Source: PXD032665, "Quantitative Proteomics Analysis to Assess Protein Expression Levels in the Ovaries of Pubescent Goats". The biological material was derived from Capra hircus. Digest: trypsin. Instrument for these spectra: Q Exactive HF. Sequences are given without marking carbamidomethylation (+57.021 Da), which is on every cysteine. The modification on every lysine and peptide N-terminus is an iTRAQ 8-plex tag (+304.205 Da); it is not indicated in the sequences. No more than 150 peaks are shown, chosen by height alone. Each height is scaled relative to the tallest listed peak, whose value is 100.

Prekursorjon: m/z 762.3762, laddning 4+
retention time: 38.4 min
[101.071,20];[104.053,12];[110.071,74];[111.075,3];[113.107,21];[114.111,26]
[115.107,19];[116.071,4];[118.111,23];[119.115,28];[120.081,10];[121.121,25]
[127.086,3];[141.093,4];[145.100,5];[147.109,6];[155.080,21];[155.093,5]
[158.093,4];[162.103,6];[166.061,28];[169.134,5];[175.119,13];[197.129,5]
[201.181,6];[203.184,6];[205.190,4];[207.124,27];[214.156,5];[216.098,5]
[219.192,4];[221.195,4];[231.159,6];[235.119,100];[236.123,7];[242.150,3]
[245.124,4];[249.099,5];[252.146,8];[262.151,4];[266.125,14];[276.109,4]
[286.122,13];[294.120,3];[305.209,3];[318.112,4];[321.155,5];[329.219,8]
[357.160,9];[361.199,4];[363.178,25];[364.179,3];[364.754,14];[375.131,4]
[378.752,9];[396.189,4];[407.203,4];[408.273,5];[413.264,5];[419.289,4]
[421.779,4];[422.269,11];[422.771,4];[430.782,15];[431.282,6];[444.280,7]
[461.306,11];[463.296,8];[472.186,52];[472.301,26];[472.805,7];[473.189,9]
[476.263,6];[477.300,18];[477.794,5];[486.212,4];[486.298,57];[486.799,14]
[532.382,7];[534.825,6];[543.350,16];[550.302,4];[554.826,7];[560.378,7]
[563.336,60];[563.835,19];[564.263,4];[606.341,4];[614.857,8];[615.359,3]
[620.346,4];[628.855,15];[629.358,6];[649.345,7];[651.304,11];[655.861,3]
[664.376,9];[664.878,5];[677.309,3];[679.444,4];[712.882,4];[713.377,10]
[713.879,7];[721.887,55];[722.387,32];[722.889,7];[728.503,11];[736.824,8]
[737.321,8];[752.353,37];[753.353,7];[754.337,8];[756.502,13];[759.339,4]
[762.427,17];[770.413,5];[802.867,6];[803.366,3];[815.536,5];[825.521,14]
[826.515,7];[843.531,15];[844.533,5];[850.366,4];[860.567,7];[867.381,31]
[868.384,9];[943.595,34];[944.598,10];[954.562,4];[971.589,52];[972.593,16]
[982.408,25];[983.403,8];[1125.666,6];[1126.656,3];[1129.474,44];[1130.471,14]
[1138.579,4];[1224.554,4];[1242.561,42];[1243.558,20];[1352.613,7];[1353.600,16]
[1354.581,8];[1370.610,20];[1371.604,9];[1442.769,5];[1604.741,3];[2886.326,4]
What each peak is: 175.119 y1 +R, 262.151 y2 +S, 564.263 y5 +SSQ, 651.304 y6 +S, 752.353 y7 +T, 867.381 y8 +D, 982.408 y9 +D, 1129.474 y10 +F, 1242.561 y11 +L, 1370.610 y12 +Q, 754.337 y13 2+ +H, 1604.741 y14 +P, 802.867 y14 2+, 461.306 b1 +R, 231.159 b1 2+, 560.378 b2 +V, 329.219 b3 2+ +P, 756.502 b4 +V, 378.752 b4 2+, 843.531 b5 +S, 422.269 b5 2+, 971.589 b6 +Q, 486.298 b6 2+, 534.825 b7 2+ +P, 1125.666 b8 +G, 563.336 b8 2+, 628.855 b9 2+ +M, 664.376 b10 2+ +A, 1442.769 b11 +D, 721.887 b11 2+, 770.413 b12 2+ +P, 158.093 y1-NH3, 245.124 y2-NH3, 1224.554 y11-H2O, 1352.613 y12-H2O, 1353.600 y12-NH3, 543.350 b2-NH3, 825.521 b5-H2O, 413.264 b5-H2O 2+, 954.562 b6-NH3, 477.300 b6-H2O 2+, 554.826 b8-NH3 2+, 620.346 b9-NH3 2+, 655.861 b10-NH3 2+, 712.882 b11-H2O 2+, 713.377 b11-NH3 2+, 532.382 a2, 728.503 a4, 815.536 a5, 943.595 a6, 127.086 int. PG-CO, 155.080 int. PG, 169.134 int. VP-CO, 197.129 int. VP, 207.124 int. PH-CO, 214.156 int. QL-CO, 216.098 int. SQ, 235.119 int. PH, 242.150 int. QL, 266.125 int. HQ, 286.122 int. PGM, 318.112 int. MAD, 357.160 int. PGMA, 363.178 int. PHQ, 375.131 int. GMAD, 472.186 int. PGMAD, 476.263 int. PHQL, 101.071 Imm-Q, 104.053 Imm-M, 110.071 Imm-H, 305.209 whole tag, 113.107 reporter, 114.111 reporter, 115.107 reporter, 118.111 reporter, 119.115 reporter, 121.121 reporter, 111.075 Imm-H M+1, 236.123 int. PH M+1, 364.179 int. PHQ M+1, 422.771 b5 2+ M+1, 473.189 int. PGMAD M+1, 486.799 b6 2+ M+1, 563.835 b8 2+ M+1, 629.358 b9 2+ M+1, 664.878 b10 2+ M+1, 713.879 b11-NH3 2+ M+1, 722.387 b11 2+ M+1, 722.889 b11 2+ M+2, 753.353 y7 M+1, 803.366 y14 2+ M+1, 844.533 b5 M+1, 868.384 y8 M+1, 944.598 a6 M+1, 972.593 b6 M+1, 983.403 y9 M+1, 1130.471 y10 M+1, 1243.558 y11 M+1, 1371.604 y12 M+1
Suggested sequence: RVPVSQPGMADPHQLFDDTSSSQSR
Confidence: 99%
Mods: only the fixed ones; Chemical formula: C121[13C]7H204N39[15N]O44S; Monoisotopic mass: 3045.4881 Da; Precursor mass error: -4.1 ppm; Share of listed intensity explained: 82%; Bond coverage: 22 of 24; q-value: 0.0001; Protein: Protein YIF1 (YIF1B, A0A8C2PJU0); Position in protein: 22-46; Neutral mass: 3045.476 Da